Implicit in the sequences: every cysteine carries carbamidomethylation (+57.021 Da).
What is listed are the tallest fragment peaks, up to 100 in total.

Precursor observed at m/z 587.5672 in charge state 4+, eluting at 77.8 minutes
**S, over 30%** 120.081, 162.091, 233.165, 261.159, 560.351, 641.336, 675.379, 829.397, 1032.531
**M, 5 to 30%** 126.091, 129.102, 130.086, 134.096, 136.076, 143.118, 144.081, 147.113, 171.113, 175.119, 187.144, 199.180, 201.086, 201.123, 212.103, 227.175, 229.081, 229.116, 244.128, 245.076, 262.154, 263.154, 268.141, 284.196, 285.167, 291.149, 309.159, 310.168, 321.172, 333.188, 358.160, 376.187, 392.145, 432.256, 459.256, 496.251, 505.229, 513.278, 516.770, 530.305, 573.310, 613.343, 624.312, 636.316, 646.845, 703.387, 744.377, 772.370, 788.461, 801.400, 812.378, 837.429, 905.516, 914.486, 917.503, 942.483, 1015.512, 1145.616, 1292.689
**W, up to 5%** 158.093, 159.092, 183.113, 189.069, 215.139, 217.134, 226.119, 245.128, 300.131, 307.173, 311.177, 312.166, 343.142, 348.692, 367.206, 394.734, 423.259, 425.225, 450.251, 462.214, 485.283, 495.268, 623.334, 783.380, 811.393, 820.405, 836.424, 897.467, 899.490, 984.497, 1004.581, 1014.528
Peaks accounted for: 120.081 (imm F); 143.118 (int GI-CO); 158.093 (y1-NH3); 171.113 (int GI); 175.119 (y1); 189.069 (int MG); 199.180 (int II-CO); 227.175 (int II); 233.165 (int IF-CO); 244.128 (int DK); 245.076 (int DE); 245.128 (y2-NH3); 261.159 (int IF); 262.154 (y2); 268.141 (b2-NH3); 284.196 (int GII); 285.167 (b2); 312.166 (b5-H2O²⁺); 321.172 (b5²⁺); 333.188 (y3); 358.160 (int IDE); 367.206 (b3-NH3); 376.187 (int FID); 394.734 (y7²⁺); 432.256 (y4); 450.251 (y8-H2O²⁺); 459.256 (y8²⁺); 485.283 (a4); 495.268 (b4-H2O); 496.251 (b4-NH3); 505.229 (int FIDE); 513.278 (b4); 516.770 (y9²⁺); 560.351 (y5); 573.310 (y10²⁺); 613.343 (a5); 624.312 (b5-NH3); 641.336 (b5); 646.845 (y11²⁺); 675.379 (y6); 703.387 (y12²⁺); 744.377 (a6); 772.370 (b6); 788.461 (y7); 801.400 (a7); 811.393 (b7-H2O); 812.378 (b7-NH3); 829.397 (b7); 899.490 (y8-H2O); 914.486 (a8); 917.503 (y8); 942.483 (b8); 1014.528 (y9-H2O); 1015.512 (y9-NH3); 1032.531 (y9); 1145.616 (y10); 1292.689 (y11)
Best candidate: QRVEQMGIIFIDEIDKVASR (confident, 99%)
Mods: none; Calculated mass: 2346.2366 Da; Precursor error: +1.3 ppm; Matched intensity: 72%; Source protein: ATP-dependent protease ATPase subunit HslU (hslU, Q73NE3); Location: 286-305; Species: Treponema denticola; Measured neutral mass: 2346.240 Da; Order not fixed by the main ion series: Q1-R2, V3-E4

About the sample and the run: This one is from Treponema denticola ATCC 35405. Sample details: strain: ATCC 35405. The peptides come from proteins digested with trypsin. The instrument was Q Exactive.